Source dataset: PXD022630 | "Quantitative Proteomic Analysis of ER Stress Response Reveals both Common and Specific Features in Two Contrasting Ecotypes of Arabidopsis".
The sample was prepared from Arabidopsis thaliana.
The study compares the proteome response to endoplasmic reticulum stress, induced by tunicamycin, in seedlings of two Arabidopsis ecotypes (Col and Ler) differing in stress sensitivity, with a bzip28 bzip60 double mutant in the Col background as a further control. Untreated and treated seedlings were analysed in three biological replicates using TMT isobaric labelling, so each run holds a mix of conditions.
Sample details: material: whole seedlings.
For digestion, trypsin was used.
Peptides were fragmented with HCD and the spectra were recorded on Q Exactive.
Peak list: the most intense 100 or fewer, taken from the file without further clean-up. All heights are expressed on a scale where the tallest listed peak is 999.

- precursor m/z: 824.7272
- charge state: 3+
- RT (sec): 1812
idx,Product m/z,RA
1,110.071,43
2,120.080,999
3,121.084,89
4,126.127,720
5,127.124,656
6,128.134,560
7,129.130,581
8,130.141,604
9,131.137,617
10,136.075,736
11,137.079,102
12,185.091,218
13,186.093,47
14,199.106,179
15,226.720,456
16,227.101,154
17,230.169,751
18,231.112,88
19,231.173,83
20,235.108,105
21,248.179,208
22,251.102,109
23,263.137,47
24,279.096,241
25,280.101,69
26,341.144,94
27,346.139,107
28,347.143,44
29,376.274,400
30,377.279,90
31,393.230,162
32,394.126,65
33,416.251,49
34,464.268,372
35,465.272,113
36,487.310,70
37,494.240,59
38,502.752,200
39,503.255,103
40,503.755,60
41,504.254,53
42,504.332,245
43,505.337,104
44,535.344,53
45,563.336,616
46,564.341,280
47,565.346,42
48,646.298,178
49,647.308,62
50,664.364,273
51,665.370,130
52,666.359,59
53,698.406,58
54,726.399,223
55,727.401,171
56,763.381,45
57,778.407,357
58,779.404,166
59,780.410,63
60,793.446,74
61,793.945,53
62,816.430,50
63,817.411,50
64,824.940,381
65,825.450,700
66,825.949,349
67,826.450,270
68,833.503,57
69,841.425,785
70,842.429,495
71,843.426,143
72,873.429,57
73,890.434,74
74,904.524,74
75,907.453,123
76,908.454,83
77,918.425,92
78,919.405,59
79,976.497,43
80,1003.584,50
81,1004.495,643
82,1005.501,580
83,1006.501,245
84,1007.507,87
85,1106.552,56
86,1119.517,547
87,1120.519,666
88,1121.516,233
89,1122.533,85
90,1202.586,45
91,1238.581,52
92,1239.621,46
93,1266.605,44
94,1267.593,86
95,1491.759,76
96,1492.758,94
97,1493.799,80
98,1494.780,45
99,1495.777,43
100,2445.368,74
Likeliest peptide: (+229.16)-YAVYDYDFTTPENC(+57.02)QK(+229.16)
Assignment confidence: confident
PTMs: a TMT 6/10/11-plex tag on the N-terminus, carbamidomethylation on C14 and a TMT 6/10/11-plex tag on K16
Calculated monoisotopic mass: 2471.1721 Da
Observed mass: 2471.160 Da
What each peak is:
| m/z | ion |
|---|---|
| 376.274 | y1+ |
| 504.332 | y2+ |
| 664.364 | y3+ |
| 778.407 | y4+ |
| 907.453 | y5+ |
| 502.752 | y6++ |
| 393.230 | b1+ |
| 464.268 | b2+ |
| 563.336 | b3+ |
| 726.399 | b4+ |
| 841.425 | b5+ |
| 1004.495 | b6+ |
| 1119.517 | b7+ |
| 487.310 | y2-NH3+ |
| 890.434 | y5-NH3+ |
| 494.240 | y6-NH3++ |
| 535.344 | a3+ |
| 698.406 | a4+ |
| 976.497 | a6+ |
| 199.106 | internal TP |
| 227.101 | internal PE |
| 251.102 | internal YD-CO |
| 263.137 | internal VY |
| 279.096 | internal YD |
| 341.144 | internal PEN |
| 394.126 | internal DYD |
| 120.080 | Imm-F |
| 136.075 | Imm-Y |
| 230.169 | whole tag |
| 126.127 | reporter |
| 127.124 | reporter |
| 128.134 | reporter |
| 129.130 | reporter |
| 130.141 | reporter |
| 131.137 | reporter |
| 121.084 | Imm-F iso1 |
| 137.079 | Imm-Y iso1 |
| 231.173 | whole tag iso1 |
| 280.101 | internal YD iso1 |
| 377.279 | y1+ iso1 |
| 465.272 | b2+ iso1 |
| 503.255 | y6++ iso1 |
| 503.755 | y6++ iso2 |
| 504.254 | y6++ iso3 |
| 505.337 | y2+ iso1 |
| 564.341 | b3+ iso1 |
| 565.346 | b3+ iso2 |
| 665.370 | y3+ iso1 |
| 727.401 | b4+ iso1 |
| 779.404 | y4+ iso1 |
| 780.410 | y4+ iso2 |
| 842.429 | b5+ iso1 |
| 843.426 | b5+ iso2 |
| 908.454 | y5+ iso1 |
| 1005.501 | b6+ iso1 |
| 1006.501 | b6+ iso2 |
| 1007.507 | b6+ iso3 |
| 1120.519 | b7+ iso1 |
| 1121.516 | b7+ iso2 |
| 1122.533 | b7+ iso3 |